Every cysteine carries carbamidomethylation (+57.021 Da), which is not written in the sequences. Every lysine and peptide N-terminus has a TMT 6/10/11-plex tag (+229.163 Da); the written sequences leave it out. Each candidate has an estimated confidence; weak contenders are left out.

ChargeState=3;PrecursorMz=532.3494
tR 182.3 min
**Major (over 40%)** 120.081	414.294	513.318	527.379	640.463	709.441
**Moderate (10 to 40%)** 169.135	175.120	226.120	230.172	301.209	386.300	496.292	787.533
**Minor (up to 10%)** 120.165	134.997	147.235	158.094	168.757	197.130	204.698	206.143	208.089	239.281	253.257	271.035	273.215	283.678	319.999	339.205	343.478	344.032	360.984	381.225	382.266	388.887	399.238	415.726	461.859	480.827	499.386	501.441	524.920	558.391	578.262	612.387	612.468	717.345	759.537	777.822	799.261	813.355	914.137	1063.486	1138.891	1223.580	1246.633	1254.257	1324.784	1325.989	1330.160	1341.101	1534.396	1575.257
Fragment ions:
- 175.120: y1
- 513.318: y4
- 612.387: y5
- 709.441: y6
- 301.209: b1
- 414.294: b2
- 527.379: b3
- 640.463: b4
- 787.533: b5
- 158.094: y1-NH3
- 399.238: y3-NH3
- 496.292: y4-NH3
- 273.215: a1
- 386.300: a2
- 499.386: a3
- 612.468: a4
- 759.537: a5
- 169.135: int(VP-CO)
- 197.130: int(VP)
- 226.120: int(PQ)
- 339.205: int(PQL)
- 120.081: imm. F
- 230.172: intact tag
Peptide: AIIIFVPVPQLR
Match probability: 99%
Also possible: none
Modifications: only the fixed ones; Chemical formula: C75[13C]4H132N17[15N]O16; Mass error: +5.7 ppm; Matched intensity: 75%; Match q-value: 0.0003; Protein: 40S ribosomal protein S7 (MGAL_10B002301, A0A8B6BRR2); Residues: 58-69

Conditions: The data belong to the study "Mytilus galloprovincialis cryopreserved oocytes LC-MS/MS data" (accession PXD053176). Sample species: Mytilus galloprovincialis. The sample: material: oocytes; multiplexed conditions: seawater control, DMSO 1.5 M, ethylene glycol 1.5 M, each cryoprotectant with flash freezing or monitored slow freezing; fraction: 8. The peptides come from proteins digested with trypsin. The instrument used was LTQ Orbitrap Elite.